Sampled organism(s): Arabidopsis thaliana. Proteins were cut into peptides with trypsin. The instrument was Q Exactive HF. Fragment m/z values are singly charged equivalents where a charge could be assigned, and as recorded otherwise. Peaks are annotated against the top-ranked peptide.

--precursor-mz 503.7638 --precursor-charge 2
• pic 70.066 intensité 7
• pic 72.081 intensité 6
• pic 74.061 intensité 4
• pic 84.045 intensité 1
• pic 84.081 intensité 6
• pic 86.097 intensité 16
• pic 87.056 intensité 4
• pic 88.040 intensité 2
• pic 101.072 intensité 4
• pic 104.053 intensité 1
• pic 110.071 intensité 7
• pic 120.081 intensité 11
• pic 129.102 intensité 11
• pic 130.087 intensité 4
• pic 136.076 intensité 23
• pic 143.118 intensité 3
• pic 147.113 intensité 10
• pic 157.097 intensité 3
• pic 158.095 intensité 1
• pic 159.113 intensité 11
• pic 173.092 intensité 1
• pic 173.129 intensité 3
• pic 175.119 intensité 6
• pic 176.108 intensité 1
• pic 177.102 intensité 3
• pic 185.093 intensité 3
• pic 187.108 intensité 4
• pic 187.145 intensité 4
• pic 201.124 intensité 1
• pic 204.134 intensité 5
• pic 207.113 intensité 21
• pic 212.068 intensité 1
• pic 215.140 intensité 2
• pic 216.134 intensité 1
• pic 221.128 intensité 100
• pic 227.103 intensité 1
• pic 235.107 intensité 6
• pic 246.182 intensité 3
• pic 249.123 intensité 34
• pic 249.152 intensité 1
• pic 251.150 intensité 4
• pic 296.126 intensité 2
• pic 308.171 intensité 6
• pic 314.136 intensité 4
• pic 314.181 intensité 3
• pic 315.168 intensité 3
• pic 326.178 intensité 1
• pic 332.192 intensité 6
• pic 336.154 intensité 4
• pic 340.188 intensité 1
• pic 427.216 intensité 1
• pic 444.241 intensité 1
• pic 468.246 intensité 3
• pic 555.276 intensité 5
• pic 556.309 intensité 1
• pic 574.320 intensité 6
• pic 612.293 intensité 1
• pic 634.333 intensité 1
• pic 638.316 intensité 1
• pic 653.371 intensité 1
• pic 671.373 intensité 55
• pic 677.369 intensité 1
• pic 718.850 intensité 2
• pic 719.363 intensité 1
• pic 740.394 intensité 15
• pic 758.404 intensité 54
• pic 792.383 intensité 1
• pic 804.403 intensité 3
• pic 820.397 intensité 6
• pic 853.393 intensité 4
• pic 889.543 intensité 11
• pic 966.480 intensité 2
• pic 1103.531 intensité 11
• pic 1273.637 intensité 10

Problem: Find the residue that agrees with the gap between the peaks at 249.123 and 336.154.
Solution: They sit 87.031 apart, and that matches serine (S) (residue mass 87.032).

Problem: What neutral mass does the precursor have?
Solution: (m/z − 1.00728) × 2 = 1005.513 Da.

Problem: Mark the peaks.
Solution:
70.066 → imm(P)
74.061 → a(1)
84.045 → imm(E-H2O)
84.081 → imm(K-NH3)
86.097 → imm(L/I)
101.072 → imm(Q)
120.081 → imm(F)
129.102 → y(1)-H2O
130.087 → y(1)-NH3
147.113 → y(1)
157.097 → internal SP-CO
185.093 → internal SP
187.108 → y(2)-NH3
204.134 → y(2)
207.113 → internal FS-CO
221.128 → a(2)
227.103 → internal PE
235.107 → internal FS
249.123 → b(2)
296.126 → internal SPE-H2O
314.136 → internal SPE
314.181 → y(3)-H2O
315.168 → y(3)-NH3
332.192 → y(3)
336.154 → b(3)
340.188 → internal PEL
427.216 → internal SPEL
468.246 → internal PELQ
556.309 → y(5)-H2O
574.320 → y(5)
671.373 → y(6)
740.394 → y(7)-H2O
758.404 → y(7)

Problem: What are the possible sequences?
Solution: TFSPELQGK (confidence 99%)

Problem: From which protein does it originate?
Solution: Phytochrome B (PHYB, P14713), residues 734 to 742; it is shared, with other genes numbering 4.

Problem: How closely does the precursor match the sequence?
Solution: Referenced to the computed m/z of 503.7638, the error is -0.1 ppm.

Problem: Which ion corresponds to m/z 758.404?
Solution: That's y(7) at m/z 758.404, in other words the last 7 residues (SPELQGK), charge 1+.